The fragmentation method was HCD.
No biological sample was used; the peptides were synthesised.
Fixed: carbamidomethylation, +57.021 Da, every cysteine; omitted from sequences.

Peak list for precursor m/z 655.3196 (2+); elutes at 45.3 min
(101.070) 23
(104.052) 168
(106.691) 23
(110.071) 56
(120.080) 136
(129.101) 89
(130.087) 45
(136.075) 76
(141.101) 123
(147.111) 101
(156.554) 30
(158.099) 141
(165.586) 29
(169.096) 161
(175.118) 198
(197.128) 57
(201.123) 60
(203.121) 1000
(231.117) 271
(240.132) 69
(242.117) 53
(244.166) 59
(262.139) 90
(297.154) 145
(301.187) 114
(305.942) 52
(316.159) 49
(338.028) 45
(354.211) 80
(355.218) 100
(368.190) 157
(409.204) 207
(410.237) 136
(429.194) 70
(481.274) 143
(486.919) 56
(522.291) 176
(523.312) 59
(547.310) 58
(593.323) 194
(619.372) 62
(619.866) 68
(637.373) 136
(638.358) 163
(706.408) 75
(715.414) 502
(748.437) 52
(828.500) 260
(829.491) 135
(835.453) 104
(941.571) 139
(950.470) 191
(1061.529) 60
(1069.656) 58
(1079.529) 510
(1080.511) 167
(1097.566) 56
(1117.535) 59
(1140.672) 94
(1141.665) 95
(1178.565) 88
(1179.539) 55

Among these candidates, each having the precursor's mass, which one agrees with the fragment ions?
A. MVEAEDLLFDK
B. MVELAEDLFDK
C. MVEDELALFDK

Select C (MVEDELALFDK). b and y ions with a match: 7 for A, 7 for B and 10 for C.

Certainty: 0.99
Peak assignments: M immonium at 104.052; F immonium at 120.080; y1-H2O at 129.101; y1-NH3 at 130.087; y1 at 147.111; a2 at 203.121; b2 at 231.117; y2 at 262.139; y3 at 409.204; int(DELA) at 429.194; y4 at 522.291; y5 at 593.323; y6 at 706.408; y7 at 835.453; y8 at 950.470; y9-H2O at 1061.529; y9 at 1079.529; y10 at 1178.565